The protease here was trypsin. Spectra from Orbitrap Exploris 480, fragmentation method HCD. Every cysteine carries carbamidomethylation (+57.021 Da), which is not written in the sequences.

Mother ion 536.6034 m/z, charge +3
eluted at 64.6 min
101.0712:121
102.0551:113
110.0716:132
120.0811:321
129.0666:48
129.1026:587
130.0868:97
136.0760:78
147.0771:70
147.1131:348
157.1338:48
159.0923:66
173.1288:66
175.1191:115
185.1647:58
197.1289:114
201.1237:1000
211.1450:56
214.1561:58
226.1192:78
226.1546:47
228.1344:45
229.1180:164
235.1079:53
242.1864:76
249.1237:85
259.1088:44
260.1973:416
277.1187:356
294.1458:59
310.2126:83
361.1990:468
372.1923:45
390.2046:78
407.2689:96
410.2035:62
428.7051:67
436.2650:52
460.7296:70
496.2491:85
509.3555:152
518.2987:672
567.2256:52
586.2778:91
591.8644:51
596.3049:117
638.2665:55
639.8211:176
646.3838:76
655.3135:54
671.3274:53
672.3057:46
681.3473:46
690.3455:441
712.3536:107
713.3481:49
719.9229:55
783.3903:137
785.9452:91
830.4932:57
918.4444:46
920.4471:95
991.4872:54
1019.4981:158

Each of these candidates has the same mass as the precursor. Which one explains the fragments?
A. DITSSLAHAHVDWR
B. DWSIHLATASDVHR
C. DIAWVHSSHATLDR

(A)

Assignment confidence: almost certain
Marked peaks:
| m/z | ion |
|---|---|
| 110.0716 | immonium H |
| 159.0923 | immonium W |
| 175.1191 | y1 |
| 201.1237 | a2 |
| 229.1180 | b2 |
| 361.1990 | y2 |
| 460.7296 | y7^2+ |
| 496.2491 | y8^2+ |
| 596.3049 | y10^2+ |
| 639.8211 | y11^2+ |
| 690.3455 | y12^2+ |
| 712.3536 | y5 |
| 783.3903 | y6 |
| 920.4471 | y7 |
| 991.4872 | y8 |